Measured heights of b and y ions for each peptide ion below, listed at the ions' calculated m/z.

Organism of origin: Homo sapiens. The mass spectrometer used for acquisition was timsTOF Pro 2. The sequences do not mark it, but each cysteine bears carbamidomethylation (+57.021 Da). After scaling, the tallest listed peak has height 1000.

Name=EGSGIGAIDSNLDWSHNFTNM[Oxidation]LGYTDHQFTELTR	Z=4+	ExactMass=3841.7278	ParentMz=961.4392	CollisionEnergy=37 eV
Ion m/z	Relative	Annotation
331.12	721	b4
444.21	559	b5
501.23	706	b6
516.27	529	y8(2+)
685.35	162	b8
734.35	1000	y12(2+)
887.41	338	b10
1478.67	162	y24(2+)
1580.77	147	y13

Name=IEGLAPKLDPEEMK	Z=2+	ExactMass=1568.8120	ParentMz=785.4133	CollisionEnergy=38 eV
Ion m/z	Relative	Annotation
300.16	1000	b3
633.29	863	y5
822.51	216	b8
937.54	255	b9
1086.55	392	y9
1327.69	255	y12

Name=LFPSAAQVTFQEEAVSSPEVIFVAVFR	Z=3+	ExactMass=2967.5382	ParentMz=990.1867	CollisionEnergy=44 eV
Ion m/z	Relative	Annotation
261.16	509	b2
421.26	800	y3
492.29	527	y4
516.28	273	b5
540.32	782	y9(2+)
588.84	182	y10(2+)
591.36	200	y5
632.36	1000	y11(2+)
715.38	382	b7
738.43	218	y6
814.45	909	b8
851.51	1000	y7
1062.56	527	b10
1079.62	436	y9
1176.68	491	y10
1190.62	563	b11
1191.62	182	y21(2+)
1263.71	618	y11
1319.66	218	b12
1350.74	400	y12
1519.74	200	b14

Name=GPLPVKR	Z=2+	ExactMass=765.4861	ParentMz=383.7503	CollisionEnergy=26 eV
Ion m/z	Relative	Annotation
303.21	380	y2
402.28	192	y3
499.34	1000	y4
612.42	286	y5
709.47	114	y6

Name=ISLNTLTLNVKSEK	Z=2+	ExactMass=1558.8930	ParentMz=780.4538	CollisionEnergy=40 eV
Ion m/z	Relative	Annotation
363.19	94	y3
428.25	623	b4
491.28	123	y4
529.30	94	b5
590.35	245	y5
642.38	557	b6
704.39	358	y6
743.43	349	b7
817.48	104	y7
918.53	1000	y8
1031.61	94	y9
1132.66	113	y10
1246.70	358	y11